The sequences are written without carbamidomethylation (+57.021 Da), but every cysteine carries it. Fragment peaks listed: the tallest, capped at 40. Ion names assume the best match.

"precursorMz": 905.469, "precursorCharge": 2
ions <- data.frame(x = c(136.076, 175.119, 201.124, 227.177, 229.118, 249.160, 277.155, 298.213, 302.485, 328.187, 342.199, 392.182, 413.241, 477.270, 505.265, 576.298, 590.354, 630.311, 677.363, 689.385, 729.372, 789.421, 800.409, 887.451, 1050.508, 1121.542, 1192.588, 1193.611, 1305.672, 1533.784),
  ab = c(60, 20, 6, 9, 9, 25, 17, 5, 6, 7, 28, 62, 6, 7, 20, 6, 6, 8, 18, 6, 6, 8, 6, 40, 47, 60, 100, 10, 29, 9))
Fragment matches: {"imm. Y": 136.08, "y1": 175.12, "int LD-CO": 201.12, "int LL": 227.18, "int LD": 229.12, "a2": 249.16, "b2": 277.16, "int LLA": 298.21, "b3": 392.18, "int DLLA": 413.24, "a4": 477.27, "b4": 505.27, "y5": 630.31, "b6": 689.39, "y6": 729.37, "y7": 800.41, "y8": 887.45, "y9": 1050.51, "y10": 1121.54, "y11": 1192.59, "y12": 1305.67, "y14": 1533.78}
Top candidate: YLDLLAAYSAVNFGHR
Estimated probability: 99%
Chemical formula: C84H124N22O23 | Share of listed intensity explained: 86% | Protein: ornithine aminotransferase (rocD, A0AAJ5VAC7) | Protein positions: 43-58 | Neutral mass: 1808.923 Da | Residues whose order the peaks leave open: Y1-L2, N12-H15

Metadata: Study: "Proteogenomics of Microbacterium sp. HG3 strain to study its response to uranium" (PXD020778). Source species: Microbacterium sp. Conditions of this sample: strain: HG3. Proteolytic enzyme: trypsin. Data were collected on Q Exactive HF.